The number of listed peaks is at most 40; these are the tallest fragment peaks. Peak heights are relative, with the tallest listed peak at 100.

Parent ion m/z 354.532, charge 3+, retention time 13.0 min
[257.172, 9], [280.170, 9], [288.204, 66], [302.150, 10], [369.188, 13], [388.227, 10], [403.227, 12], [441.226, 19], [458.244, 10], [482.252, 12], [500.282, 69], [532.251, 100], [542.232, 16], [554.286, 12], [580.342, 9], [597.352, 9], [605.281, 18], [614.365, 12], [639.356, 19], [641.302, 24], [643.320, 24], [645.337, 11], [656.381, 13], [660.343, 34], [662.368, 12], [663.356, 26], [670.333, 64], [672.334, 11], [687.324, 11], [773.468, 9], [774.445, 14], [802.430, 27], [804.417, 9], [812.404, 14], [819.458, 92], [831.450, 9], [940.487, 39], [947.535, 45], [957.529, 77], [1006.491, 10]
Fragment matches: 288.20 = y2 | 403.23 = y3 | 500.28 = y4 | 656.38 = y5 | 819.46 = y6 | 947.54 = y7 | 639.36 = y5-NH3 | 802.43 = y6-NH3 | 369.19 = int RPD | 532.25 = int YRPD
Peptide: NKYRPDLR
P(correct): 0.99
Other candidates: -
Formula: C46H76N16O13; Theoretical neutral mass: 1060.5778 Da; Neutral mass: 1060.574 Da

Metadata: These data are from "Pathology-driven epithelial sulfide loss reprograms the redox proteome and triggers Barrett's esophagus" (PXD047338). Organism of origin: Homo sapiens. The peptides come from proteins digested with trypsin. Mass spectrometer used: timsTOF Pro 2.